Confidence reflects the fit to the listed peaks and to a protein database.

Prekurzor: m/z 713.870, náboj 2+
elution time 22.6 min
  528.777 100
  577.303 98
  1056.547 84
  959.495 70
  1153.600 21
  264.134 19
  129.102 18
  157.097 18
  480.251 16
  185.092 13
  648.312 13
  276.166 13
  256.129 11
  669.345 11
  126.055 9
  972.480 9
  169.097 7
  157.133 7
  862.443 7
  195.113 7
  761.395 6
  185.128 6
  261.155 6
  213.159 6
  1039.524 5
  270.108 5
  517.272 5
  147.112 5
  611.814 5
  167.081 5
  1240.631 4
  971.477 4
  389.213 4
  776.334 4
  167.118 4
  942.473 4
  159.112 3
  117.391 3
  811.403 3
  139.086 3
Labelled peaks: y1-H2O = 129.102; y1 = 147.112; int. SP-CO = 157.097; a2 = 159.112; int. SP-H2O = 167.081; int. PP-CO = 167.118; b2-H2O = 169.097; int. SP = 185.092; int. PP = 195.113; b3-H2O = 256.129; y2 = 261.155; y3 = 389.213; y8++ = 480.251; y4 = 517.272; y9++ = 528.777; y10++ = 577.303; y11-H2O++ = 611.814; y5 = 648.312; y6 = 761.395; y7 = 862.443; y8-NH3 = 942.473; y8 = 959.495; y9-NH3 = 1039.524; y9 = 1056.547; y10 = 1153.600; y11 = 1240.631
Shortlist:
1) VSSPPPTIMQQNK (confidence 0.99)
Elemental formula: C61H103N17O20S; Theoretical neutral mass: 1425.7286 Da; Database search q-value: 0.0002; Taxon: Homo sapiens; Residues whose order the peaks leave open: V1-S2

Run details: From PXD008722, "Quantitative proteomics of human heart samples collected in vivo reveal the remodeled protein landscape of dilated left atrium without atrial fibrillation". In terms of species, the sample is from Homo sapiens. Conditions of this sample: material: right atrium biopsy; clinical group: mitral valve regurgitation; fraction: 11. The peptides result from digestion with trypsin. The spectra come from Q Exactive, and fragmentation was by HCD.